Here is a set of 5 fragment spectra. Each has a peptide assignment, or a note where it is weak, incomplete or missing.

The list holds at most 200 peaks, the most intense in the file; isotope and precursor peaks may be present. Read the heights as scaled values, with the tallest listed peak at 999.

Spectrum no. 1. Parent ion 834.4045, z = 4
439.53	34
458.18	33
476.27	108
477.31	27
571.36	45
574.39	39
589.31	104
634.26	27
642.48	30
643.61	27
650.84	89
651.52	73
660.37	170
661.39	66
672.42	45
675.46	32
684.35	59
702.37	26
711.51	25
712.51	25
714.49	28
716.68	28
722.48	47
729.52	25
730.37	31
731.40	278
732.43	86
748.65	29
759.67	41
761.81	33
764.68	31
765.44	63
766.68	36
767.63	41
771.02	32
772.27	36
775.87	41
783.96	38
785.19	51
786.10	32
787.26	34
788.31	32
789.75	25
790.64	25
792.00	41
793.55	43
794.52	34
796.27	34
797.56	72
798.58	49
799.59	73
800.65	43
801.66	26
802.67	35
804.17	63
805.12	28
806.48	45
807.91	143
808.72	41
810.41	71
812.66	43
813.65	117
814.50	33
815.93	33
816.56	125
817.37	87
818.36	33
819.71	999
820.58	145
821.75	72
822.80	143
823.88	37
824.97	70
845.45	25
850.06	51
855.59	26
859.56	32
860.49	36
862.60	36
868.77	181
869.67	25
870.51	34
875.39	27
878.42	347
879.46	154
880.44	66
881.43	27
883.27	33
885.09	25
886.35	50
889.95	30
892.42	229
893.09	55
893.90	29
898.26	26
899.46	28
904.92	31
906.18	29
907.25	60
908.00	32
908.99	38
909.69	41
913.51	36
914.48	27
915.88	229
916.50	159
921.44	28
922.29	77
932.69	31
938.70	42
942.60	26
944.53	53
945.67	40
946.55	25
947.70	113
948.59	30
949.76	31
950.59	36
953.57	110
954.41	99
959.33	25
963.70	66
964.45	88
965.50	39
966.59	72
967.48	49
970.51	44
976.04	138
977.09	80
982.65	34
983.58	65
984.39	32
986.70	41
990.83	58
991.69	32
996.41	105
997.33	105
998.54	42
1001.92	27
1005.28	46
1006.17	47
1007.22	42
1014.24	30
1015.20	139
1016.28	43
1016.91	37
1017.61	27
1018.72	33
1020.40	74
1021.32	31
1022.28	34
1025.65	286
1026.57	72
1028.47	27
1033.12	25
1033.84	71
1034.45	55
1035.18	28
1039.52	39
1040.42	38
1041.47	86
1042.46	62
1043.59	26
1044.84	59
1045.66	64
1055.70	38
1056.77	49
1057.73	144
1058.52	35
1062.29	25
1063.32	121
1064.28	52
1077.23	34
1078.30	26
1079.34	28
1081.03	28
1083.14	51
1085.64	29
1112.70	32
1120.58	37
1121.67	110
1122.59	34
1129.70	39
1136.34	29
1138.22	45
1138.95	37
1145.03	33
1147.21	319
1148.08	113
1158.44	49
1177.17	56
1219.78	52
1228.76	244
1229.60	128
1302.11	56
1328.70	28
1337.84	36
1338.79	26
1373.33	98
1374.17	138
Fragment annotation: none made
ID: not identified

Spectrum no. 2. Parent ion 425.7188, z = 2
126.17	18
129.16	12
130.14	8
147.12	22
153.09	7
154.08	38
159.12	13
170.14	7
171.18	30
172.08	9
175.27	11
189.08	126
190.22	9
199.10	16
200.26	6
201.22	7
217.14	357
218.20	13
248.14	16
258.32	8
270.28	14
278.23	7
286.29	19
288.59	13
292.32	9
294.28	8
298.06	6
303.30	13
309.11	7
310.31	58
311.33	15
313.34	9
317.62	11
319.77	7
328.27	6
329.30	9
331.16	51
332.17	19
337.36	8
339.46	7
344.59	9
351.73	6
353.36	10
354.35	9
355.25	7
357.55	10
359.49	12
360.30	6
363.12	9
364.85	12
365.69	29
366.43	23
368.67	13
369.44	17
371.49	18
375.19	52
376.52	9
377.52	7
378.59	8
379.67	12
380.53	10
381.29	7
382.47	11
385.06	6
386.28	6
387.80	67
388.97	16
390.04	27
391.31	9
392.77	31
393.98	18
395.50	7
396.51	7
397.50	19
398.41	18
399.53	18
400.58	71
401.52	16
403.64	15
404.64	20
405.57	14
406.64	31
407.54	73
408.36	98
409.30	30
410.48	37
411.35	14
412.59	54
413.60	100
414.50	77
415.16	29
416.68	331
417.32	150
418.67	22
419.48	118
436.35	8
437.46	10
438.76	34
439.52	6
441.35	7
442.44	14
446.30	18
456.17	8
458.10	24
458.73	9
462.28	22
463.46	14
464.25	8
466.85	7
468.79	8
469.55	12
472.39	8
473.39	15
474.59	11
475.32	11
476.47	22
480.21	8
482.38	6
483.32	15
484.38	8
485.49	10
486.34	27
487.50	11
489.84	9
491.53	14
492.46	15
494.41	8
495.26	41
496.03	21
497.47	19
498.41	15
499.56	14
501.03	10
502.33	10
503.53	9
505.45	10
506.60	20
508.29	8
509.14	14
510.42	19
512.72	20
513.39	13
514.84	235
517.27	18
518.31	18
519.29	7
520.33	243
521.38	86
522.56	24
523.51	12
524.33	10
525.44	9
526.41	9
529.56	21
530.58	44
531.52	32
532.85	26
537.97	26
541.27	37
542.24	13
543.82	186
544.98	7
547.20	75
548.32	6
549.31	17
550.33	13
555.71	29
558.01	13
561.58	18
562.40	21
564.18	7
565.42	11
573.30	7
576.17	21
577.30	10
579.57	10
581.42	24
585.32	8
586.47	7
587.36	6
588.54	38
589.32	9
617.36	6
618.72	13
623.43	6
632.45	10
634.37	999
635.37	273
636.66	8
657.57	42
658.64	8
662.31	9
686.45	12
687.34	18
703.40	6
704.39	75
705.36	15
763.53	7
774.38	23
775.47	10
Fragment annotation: none made
ID: none found

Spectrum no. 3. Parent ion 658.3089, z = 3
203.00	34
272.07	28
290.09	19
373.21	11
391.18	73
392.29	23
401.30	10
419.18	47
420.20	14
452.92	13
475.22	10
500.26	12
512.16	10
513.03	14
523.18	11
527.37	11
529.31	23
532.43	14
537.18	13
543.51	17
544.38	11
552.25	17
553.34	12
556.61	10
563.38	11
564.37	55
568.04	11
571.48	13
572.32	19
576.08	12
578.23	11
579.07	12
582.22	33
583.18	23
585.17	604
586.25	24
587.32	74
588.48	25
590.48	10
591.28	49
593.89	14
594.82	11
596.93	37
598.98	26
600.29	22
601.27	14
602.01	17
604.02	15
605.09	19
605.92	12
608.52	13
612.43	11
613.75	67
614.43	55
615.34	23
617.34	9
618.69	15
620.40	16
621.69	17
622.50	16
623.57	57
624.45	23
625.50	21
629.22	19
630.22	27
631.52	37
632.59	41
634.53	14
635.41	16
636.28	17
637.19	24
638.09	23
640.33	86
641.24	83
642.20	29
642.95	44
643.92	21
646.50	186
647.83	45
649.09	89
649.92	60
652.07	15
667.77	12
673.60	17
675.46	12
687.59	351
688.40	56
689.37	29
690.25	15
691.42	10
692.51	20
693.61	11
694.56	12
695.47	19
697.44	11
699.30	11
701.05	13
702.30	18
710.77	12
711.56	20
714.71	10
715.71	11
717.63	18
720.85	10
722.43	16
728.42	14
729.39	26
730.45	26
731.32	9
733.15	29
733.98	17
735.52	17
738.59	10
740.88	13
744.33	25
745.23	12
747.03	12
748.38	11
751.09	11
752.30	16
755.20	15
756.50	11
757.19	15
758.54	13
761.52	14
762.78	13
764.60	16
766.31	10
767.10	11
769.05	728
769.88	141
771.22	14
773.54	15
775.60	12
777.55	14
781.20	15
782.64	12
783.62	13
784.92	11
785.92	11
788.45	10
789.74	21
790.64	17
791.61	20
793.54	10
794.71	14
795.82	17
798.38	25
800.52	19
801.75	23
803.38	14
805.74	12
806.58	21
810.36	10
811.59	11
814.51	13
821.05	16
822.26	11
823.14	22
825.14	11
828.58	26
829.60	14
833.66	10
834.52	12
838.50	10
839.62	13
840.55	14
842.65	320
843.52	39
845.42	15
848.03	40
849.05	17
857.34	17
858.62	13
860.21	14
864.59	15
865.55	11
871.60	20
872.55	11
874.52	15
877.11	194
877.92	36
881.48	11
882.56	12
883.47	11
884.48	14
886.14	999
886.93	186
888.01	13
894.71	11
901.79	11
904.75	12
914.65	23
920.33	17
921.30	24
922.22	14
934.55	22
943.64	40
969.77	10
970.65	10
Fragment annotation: 529.31: y4 | 564.37: y9^2 | 687.59: y11^2 | 769.05: y12^2 | 842.65: y13^2 | 886.14: y14^2 | 203.00: b2 | 600.29: b5 | 877.11: y14-H2O^2 | 585.17: y14-H2O^3 | 419.18: b4-H2O | 420.20: b4-H2O isotope
ID: SDSFYFVEDQLIMHNK
Assignment confidence: confident
Monoisotopic mass: 1971.9037 Da
Source protein: GMP_PDE_delta domain-containing protein (CGI_10025677, K1S270)

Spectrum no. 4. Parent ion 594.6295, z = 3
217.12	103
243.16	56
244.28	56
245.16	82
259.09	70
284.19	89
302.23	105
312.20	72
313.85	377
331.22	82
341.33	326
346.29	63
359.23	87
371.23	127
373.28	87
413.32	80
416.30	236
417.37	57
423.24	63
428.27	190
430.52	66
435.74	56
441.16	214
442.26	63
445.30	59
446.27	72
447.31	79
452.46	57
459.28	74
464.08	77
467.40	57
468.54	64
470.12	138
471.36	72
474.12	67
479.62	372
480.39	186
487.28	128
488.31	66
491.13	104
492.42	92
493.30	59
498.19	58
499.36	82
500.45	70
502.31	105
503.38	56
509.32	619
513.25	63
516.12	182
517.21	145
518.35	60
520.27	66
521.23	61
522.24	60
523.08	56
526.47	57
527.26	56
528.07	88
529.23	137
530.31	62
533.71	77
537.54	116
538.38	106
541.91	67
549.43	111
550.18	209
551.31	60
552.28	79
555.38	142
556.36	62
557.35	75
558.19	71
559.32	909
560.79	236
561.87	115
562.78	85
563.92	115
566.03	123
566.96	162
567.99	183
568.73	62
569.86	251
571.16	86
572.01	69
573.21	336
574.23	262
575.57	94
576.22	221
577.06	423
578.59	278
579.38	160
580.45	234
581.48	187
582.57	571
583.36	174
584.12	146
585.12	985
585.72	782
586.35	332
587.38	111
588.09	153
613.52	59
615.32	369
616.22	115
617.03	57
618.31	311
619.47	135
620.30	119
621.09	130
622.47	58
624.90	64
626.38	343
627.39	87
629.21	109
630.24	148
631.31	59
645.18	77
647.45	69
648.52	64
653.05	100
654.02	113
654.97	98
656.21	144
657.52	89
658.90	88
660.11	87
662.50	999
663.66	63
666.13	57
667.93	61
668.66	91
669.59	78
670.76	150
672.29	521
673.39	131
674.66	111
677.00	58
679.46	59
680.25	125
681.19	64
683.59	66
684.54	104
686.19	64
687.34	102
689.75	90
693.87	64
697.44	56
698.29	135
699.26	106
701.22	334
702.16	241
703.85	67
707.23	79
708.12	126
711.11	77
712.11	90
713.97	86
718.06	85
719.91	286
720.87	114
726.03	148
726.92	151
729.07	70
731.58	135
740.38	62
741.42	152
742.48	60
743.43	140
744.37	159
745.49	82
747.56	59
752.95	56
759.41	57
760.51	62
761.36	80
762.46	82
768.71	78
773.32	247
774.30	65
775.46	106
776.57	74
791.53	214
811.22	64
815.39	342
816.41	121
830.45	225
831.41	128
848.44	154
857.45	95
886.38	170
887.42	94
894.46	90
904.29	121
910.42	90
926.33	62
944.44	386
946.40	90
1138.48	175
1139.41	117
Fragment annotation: none made
ID: unidentified

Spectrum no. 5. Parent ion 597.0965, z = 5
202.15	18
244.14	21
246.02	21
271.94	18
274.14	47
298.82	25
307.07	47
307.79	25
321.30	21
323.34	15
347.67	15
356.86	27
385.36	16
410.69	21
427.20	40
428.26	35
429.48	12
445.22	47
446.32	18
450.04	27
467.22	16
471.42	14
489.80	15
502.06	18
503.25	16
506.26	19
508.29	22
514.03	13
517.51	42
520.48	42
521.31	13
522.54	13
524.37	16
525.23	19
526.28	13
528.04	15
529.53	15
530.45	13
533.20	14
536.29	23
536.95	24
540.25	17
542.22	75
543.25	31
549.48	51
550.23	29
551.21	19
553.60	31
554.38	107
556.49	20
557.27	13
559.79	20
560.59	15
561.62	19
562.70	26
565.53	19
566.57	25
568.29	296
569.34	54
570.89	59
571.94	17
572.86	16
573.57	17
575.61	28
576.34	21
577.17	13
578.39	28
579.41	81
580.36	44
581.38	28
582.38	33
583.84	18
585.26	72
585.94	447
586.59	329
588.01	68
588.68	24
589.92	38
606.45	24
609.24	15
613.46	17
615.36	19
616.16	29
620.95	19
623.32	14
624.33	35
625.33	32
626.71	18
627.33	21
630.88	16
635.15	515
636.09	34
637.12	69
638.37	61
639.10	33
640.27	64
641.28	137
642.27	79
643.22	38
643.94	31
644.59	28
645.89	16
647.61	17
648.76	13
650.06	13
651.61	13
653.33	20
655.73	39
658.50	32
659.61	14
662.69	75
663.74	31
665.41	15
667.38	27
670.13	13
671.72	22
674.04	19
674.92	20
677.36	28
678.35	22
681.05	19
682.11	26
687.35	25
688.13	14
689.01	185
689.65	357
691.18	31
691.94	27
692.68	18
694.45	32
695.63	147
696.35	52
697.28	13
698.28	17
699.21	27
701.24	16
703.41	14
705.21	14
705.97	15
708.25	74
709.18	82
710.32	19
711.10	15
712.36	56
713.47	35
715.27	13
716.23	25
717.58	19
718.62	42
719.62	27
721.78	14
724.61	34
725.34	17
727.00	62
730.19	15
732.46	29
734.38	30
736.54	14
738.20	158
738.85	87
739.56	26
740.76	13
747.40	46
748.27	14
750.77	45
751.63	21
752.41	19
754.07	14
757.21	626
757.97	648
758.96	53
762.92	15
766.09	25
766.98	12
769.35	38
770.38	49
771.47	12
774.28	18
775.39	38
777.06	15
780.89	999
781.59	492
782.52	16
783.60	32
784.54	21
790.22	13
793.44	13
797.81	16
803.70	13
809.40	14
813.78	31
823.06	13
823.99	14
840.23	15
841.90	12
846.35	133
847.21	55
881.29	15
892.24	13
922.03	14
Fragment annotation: none made
ID: unknown

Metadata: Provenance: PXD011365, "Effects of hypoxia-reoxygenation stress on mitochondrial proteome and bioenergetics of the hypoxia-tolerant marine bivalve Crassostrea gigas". The specimen is from Magallana gigas. The proteins had been digested by trypsin. Expect fragment mass errors of up to 0.5 m/z.